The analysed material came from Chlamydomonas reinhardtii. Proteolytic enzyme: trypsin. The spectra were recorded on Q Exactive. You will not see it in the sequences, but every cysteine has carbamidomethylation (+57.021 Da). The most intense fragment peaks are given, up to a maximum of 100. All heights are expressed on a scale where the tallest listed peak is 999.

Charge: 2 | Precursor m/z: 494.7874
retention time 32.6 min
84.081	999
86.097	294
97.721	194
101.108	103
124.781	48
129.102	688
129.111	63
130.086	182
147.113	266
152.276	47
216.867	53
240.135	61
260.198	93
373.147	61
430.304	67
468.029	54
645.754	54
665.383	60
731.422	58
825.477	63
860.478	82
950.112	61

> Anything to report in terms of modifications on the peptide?
No, there is none to report.

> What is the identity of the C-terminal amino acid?
It is lysine (K).

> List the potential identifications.
KEATEGLLK
Conf.: very high

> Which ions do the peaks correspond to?
y1+ = 147.113 | y2+ = 260.198 | y4+ = 430.304 | y7+ = 731.422 | y8+ = 860.478 | y1-H2O+ = 129.102 | y1-NH3+ = 130.086 | b2-H2O+ = 240.135 | a1+ = 101.108 | imm K-NH3 = 84.081 | imm L/I = 86.097